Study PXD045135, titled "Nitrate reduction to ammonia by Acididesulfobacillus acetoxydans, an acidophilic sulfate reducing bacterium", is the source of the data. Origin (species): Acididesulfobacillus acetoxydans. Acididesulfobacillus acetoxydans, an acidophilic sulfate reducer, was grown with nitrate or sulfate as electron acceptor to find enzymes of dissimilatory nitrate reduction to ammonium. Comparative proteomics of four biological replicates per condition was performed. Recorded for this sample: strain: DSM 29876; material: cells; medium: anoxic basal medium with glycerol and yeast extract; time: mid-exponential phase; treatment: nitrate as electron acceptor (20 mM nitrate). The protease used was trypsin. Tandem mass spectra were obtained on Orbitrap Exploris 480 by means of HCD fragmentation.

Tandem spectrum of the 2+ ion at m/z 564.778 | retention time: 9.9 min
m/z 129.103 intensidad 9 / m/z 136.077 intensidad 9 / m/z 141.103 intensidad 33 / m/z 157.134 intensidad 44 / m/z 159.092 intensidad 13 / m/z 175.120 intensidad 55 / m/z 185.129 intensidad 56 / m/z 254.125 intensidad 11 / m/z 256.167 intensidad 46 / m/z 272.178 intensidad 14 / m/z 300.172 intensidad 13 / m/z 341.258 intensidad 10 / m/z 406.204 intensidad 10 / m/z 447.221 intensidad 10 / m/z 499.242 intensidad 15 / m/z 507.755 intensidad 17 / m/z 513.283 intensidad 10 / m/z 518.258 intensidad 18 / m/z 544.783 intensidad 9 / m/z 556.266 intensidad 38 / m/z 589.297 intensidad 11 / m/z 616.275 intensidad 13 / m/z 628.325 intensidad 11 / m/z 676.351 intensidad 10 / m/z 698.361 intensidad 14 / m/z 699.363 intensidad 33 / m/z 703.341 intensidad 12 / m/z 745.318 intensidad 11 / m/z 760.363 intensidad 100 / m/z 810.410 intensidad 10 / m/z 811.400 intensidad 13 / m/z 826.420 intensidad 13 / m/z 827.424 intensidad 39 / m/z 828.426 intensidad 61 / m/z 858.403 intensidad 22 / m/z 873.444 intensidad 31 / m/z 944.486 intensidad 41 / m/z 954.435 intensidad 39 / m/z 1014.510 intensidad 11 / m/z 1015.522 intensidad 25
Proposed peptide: NRIEYYDR [0.99]
Modifications: none
Molecular formula: C49H73N15O16
Matched intensity: 27%
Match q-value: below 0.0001
Taxon: Acididesulfobacillus acetoxydans
Neutral mass: 1127.541 Da
Order taken from the database: Y6-D7
Marked peaks:
y1	175.120
y4	616.275
y5	745.318
y6	858.403
y7	1014.510
y7^2+	507.755
b4	513.283
b5	676.351
b7	954.435
y7-NH3^2+	499.242
b2-NH3	254.125
prec-NH3^2+	556.266
immonium Y	136.077
Probably co-isolated: IAAIGNAAGDGAK (2+, m/z 564.81): b2 185.129, b3 256.167, y5 447.221, y6 518.258, y7 589.297, y8 703.341, y9 760.363, y10 873.444, y11 944.486, y12 1015.522